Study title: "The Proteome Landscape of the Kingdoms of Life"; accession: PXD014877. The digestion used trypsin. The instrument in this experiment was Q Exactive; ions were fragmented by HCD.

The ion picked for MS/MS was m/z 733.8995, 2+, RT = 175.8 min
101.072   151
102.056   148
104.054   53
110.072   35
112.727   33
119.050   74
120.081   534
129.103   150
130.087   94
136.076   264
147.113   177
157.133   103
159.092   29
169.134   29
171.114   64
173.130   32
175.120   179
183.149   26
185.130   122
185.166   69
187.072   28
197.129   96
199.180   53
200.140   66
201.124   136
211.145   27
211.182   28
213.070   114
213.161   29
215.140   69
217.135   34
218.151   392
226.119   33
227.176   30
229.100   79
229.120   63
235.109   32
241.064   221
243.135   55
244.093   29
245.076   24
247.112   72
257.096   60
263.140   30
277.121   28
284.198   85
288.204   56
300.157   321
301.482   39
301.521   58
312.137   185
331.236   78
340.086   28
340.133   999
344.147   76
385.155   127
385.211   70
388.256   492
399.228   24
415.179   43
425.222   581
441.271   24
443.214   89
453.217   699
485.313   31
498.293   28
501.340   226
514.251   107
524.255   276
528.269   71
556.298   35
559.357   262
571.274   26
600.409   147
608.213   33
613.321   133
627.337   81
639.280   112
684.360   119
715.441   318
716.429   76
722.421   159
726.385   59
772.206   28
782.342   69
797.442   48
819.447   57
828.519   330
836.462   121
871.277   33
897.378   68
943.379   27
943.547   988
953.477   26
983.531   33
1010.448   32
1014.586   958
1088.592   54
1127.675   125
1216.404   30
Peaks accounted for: 147.113: y1 | 218.151: y2 | 331.236: y3 | 388.256: y4 | 501.340: y5 | 600.409: y6 | 715.441: y7 | 828.519: y8 | 943.547: y9 | 1014.586: y10 | 1127.675: y11 | 241.064: b2 | 340.133: b3 | 453.217: b4 | 524.255: b5 | 639.280: b6 | 129.103: y1-18 | 130.087: y1-17 | 200.140: y2-18 | 201.124: y2-17 | 213.070: a2 | 312.137: a3 | 425.222: a4 | 157.133: LA-28 internal | 169.134: PV-28 internal | 171.114: IG internal | 185.130: LA internal | 185.166: VL-28 internal | 187.072: AD internal | 197.129: PV internal | 213.161: VL internal | 229.120: DL internal | 284.198: VLA internal | 300.157: LAD internal | 344.147: DLD internal | 385.211: DVIG internal | 441.271: LDVI internal | 443.214: DLDV internal
Ranked matches:
- C[+39.9949]PVLADLDVIGIAK | 75%